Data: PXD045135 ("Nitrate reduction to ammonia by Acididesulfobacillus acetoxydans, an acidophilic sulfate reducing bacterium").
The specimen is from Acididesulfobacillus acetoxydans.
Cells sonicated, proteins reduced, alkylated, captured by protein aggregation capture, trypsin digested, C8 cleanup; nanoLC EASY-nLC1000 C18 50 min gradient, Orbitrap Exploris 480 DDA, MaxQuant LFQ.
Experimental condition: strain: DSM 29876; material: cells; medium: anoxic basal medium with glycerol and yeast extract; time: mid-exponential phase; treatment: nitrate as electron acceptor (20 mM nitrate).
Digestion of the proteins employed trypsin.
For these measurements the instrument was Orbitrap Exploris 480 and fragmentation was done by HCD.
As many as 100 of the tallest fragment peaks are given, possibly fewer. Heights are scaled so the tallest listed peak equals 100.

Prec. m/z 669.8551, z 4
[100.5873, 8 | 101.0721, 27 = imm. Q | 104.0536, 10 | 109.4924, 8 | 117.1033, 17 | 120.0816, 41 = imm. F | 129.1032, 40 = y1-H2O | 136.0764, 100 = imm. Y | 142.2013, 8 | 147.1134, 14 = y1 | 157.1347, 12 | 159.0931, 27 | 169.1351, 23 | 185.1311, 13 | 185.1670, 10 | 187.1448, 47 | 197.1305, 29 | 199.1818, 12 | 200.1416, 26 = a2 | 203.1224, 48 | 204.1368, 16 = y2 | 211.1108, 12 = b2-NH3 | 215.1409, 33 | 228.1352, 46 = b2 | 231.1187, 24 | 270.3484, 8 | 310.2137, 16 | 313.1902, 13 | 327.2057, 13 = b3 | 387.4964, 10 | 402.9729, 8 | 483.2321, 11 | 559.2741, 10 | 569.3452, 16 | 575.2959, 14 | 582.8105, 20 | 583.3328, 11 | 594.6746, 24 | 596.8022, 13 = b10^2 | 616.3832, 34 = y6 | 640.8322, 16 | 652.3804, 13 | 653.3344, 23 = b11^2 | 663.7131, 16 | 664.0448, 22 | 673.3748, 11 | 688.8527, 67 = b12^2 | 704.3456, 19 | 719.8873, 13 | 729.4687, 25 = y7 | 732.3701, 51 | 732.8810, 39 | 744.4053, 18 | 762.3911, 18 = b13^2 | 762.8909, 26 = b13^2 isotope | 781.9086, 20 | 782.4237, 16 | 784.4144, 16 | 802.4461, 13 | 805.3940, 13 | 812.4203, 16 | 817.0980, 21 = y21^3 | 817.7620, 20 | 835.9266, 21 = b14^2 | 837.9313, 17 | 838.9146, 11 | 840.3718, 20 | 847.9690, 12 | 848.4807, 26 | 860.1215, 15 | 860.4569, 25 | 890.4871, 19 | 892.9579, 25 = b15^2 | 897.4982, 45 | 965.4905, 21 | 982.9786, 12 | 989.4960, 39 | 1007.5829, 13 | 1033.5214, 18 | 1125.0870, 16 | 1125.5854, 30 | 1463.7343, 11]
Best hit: VQVQEERDHALAFFNYLNKIGGK
Posterior probability: 0.90
PTMs: none | Monoisotopic mass: 2675.3820 Da | Error: +3.5 ppm | Intensity explained: 34% | Bond coverage: 12 of 22 | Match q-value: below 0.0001 | Protein: Ferritin (DEACI_0081, A0A8S0W638) | Location: 45-67 | Organism: Acididesulfobacillus acetoxydans | Precursor neutral mass: 2675.391 Da | Order not shown by the fragments: V1-Q2, Q4-A10, N18-G21